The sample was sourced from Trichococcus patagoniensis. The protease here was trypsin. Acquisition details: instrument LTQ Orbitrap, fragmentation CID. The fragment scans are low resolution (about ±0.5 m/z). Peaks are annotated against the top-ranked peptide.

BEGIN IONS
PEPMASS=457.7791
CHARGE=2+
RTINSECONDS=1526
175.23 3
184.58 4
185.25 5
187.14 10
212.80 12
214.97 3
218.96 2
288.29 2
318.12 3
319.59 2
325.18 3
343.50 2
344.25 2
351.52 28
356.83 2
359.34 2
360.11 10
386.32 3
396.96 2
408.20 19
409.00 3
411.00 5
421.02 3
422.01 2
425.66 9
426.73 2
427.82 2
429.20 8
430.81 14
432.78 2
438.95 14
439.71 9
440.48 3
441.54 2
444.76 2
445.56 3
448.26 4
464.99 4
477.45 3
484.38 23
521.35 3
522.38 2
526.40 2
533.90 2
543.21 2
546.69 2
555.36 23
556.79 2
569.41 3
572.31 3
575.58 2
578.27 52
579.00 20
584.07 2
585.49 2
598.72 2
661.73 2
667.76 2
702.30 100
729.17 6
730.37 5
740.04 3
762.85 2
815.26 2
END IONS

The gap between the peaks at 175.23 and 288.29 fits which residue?
Difference 113.06, in line with leucine or isoleucine (L/I) (residue mass 113.08).

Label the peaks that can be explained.
y1 175.23, y2 288.29, y4 484.38, y5 555.36, y6 702.30, y6++ 351.52, y7++ 408.20, b2 212.80, b3 360.11

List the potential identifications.
1. VLM[+15.9949]APVLR 99%